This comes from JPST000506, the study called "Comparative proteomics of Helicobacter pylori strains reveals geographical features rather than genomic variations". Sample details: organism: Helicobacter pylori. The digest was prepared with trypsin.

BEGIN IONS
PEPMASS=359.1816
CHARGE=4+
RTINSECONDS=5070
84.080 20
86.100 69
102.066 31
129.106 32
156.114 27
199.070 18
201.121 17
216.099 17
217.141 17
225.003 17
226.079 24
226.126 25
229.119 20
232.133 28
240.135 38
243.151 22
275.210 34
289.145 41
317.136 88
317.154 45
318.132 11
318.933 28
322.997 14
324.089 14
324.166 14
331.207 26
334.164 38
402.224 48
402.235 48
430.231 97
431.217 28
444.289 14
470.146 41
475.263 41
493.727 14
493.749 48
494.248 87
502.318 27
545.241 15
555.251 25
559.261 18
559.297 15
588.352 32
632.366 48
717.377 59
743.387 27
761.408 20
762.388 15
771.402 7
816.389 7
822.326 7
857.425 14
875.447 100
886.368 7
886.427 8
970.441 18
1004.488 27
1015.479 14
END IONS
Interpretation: RC[Carbamidomethyl]IENEDIEKK 98%
Chemical formula: C58H100N18O22S; Monoisotopic mass: 1432.6980 Da; Bond coverage: 6 of 10; Measured neutral mass: 1432.697 Da
Fragment annotation: 84.080 = immonium K-NH3; 275.210 = y2; 289.145 = a2; 317.136 = b2; 402.224 = a3; 430.231 = b3; 493.749 = y8-H2O^2+; 559.261 = b4; 559.297 = y9^2+; 632.366 = y5; 743.387 = y6-H2O; 761.408 = y6; 857.425 = y7-H2O; 875.447 = y7; 1004.488 = y8